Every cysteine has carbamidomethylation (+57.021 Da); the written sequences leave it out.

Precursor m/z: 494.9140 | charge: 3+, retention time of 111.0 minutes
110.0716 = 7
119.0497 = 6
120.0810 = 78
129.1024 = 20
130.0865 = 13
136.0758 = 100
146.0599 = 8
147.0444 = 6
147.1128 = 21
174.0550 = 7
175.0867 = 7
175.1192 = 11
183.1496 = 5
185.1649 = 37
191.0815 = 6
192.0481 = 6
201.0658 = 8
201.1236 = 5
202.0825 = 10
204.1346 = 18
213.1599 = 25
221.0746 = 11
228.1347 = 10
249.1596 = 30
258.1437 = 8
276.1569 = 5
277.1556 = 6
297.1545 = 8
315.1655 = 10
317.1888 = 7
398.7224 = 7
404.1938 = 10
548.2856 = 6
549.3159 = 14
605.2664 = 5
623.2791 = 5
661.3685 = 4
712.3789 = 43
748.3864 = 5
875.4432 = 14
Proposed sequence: IVLNSFSNGEW(diox)GK, speculative
Observed mass: 1481.720 Da
Peak labels:
m/z 120.0810: imm(F)
m/z 129.1024: y1-H2O
m/z 130.0865: y1-NH3
m/z 147.1128: y1
m/z 185.1649: a2
m/z 204.1346: y2
m/z 213.1599: b2
m/z 297.1545: internal LNS-H2O
m/z 315.1655: internal LNS
m/z 404.1938: y3-H2O

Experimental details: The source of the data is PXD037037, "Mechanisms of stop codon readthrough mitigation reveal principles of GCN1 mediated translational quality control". The study's record names Caenorhabditis elegans and Homo sapiens. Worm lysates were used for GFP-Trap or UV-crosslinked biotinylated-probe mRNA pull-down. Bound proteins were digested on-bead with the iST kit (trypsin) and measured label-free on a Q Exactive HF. The peptides come from proteins digested with trypsin. The instrument in this experiment was Q Exactive HF; ions were fragmented by HCD.